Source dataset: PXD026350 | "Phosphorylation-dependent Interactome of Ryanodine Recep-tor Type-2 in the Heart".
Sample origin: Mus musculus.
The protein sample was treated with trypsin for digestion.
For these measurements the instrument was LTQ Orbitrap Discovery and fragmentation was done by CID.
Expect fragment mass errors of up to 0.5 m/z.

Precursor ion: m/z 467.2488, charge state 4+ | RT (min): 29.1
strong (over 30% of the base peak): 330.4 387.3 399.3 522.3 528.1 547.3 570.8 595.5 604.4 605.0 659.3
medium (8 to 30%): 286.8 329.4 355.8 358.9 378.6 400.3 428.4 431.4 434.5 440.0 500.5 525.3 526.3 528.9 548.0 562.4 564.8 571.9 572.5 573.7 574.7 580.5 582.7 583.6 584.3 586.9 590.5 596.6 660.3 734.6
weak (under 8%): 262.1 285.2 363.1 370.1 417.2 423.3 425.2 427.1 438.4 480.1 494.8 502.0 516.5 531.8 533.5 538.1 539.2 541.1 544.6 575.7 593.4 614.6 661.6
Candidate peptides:
  [Carbamidomethyl]-VKTDRPLPENPYHSR, 0.80
Peak assignments: y2 (262.1), y3 (399.3), y4 (562.4), y5 (659.3), y5++ (330.4), y6++ (387.3), y8++ (500.5), y13+++ (528.1), y14+++ (570.8), b2 (285.2), b5++ (329.4), b7++ (434.5), b9++ (547.3), b10++ (604.4), b12++ (734.6), b10-H2O++ (595.5), y3 M+1 (400.3), y5 M+1 (660.3)